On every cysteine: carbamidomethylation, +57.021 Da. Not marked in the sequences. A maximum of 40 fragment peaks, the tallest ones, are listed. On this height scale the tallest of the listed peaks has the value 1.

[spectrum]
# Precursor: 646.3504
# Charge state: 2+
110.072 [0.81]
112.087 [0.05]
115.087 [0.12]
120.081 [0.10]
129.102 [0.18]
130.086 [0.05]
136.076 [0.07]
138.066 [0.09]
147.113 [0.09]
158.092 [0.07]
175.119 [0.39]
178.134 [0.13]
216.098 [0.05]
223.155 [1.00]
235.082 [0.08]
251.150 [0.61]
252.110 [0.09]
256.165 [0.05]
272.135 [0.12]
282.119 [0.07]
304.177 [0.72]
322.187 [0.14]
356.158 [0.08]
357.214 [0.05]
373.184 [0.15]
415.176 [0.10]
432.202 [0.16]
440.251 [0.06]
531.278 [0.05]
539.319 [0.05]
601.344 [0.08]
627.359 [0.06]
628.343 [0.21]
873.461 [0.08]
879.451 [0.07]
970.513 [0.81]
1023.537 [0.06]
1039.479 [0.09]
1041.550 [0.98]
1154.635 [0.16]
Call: HIAPGTALVPCR (secure)
Formula: C56H94N18O15S; Theoretical neutral mass: 1290.6867 Da; Explained intensity: 74%; Backbone bonds with an ion: 6 of 11; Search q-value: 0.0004; Precursor neutral mass: 1290.686 Da
Ion assignments: {"110.072": "imm(H)", "112.087": "imm(R-NH3)", "158.092": "y1-NH3", "175.119": "y1", "223.155": "a2", "251.150": "b2", "304.177": "b3-H2O", "322.187": "b3", "415.176": "y3-NH3", "432.202": "y3", "440.251": "int. PGTAL", "539.319": "int. PGTALV", "873.461": "y8", "970.513": "y9", "1023.537": "y10-H2O", "1041.550": "y10", "1154.635": "y11"}

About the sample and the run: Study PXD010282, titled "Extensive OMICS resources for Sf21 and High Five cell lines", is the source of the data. The study's record names Spodoptera frugiperda and Trichoplusia ni. Sample details: strain: Sf21; material: cells; extract: tryptic peptides, high pH reversed-phase prefractionated; method: MaxQuant Andromeda peak list, HCD FTMS. Digestion protease: trypsin. Multiply charged fragments may be listed at their singly charged m/z, since the data were charge-deconvoluted.